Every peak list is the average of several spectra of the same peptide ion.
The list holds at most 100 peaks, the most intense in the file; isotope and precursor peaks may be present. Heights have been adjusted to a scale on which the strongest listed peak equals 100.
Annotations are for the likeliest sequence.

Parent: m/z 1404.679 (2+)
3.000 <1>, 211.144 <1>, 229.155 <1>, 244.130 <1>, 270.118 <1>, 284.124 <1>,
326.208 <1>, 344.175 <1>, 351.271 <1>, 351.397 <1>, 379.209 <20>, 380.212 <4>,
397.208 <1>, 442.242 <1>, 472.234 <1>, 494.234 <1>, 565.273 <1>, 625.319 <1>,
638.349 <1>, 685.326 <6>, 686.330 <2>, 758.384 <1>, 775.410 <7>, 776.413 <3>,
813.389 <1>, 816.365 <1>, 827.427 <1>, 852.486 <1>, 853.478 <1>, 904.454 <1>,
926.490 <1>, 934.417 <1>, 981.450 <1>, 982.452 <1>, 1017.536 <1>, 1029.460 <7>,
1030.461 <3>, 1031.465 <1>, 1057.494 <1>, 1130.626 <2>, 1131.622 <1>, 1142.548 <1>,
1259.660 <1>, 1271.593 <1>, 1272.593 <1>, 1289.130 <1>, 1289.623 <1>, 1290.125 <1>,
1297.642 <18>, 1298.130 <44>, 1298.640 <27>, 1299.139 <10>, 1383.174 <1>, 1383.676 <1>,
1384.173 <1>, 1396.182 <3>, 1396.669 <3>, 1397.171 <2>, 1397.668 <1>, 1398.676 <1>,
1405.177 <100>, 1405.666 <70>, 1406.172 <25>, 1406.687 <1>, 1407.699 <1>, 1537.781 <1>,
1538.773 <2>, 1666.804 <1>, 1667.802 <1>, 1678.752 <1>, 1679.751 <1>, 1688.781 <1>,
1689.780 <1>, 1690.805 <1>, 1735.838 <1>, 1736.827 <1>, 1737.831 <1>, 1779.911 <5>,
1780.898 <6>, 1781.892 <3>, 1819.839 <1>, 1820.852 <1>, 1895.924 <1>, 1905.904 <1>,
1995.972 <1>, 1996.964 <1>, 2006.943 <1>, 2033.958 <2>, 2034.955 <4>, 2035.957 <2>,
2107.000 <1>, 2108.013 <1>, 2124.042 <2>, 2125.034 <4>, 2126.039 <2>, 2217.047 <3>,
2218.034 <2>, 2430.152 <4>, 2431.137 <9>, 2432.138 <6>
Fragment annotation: 379.209 y3 +GFR | 494.234 y4 +D | 565.273 y5 +A | 775.410 y7 +PI | 904.454 y8 +E | 1017.536 y9 +L | 1130.626 y10 +L | 1259.660 y11 +E | 1537.781 y13 +MF | 1666.804 y14 +E | 1779.911 y15 +I | 1995.972 y17 +TD | 2124.042 y18 +Q | 1297.642 y22 2+ | 442.242 b4 | 685.326 b6 +QD | 813.389 b7 +Q | 1029.460 b9 +TD | 1142.548 b10 +I | 1271.593 b11 +E | 1678.752 b14 +MFE | 2033.958 b17 +LLE | 2430.152 b21 | 758.384 y7-NH3 | 2107.000 y18-NH3 | 1289.130 y22-NH3 2+ | 1057.494 b18-NH3 2+ | 1396.182 parent-NH3 2+ | 211.144 int. PI | 397.208 int. PIAD | 380.212 y3 M+1 | 686.330 b6 M+1 | 776.413 y7 M+1 | 1030.461 b9 M+1 | 1031.465 b9 M+2 | 1131.622 y10 M+1 | 1272.593 b11 M+1 | 1289.623 y22-NH3 2+ M+1 | 1290.125 y22-NH3 2+ M+2 | 1298.130 y22 2+ M+1 | 1298.640 y22 2+ M+2 | 1299.139 y22 2+ M+3 | 1396.669 parent-NH3 2+ M+1 | 1397.171 parent-NH3 2+ M+2 | 1397.668 parent-NH3 2+ M+3 | 1538.773 y13 M+1 | 1667.802 y14 M+1 | 1679.751 b14 M+1 | 1780.898 y15 M+1 | 1781.892 y15 M+2 | 1996.964 y17 M+1 | 2034.955 b17 M+1 | 2035.957 b17 M+2 | 2108.013 y18-NH3 M+1 | 2125.034 y18 M+1 | 2126.039 y18 M+2 | 2431.137 b21 M+1 | 2432.138 b21 M+2
Top candidate: VDARQDQTDIEMFELLEPIADGFR
ID confidence: 0.99
Mods: none; Chemical formula: C122H190N32O42S; Explained intensity: 51%; Bond coverage: 15 of 23; Stretches of unproven order: V1-D2, A3-R4, Q5-D6, T8-D9, M12-F13, P18-I19, G22-R24

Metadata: The biological source of the sample is Escherichia coli. The data were collected using HCD fragmentation.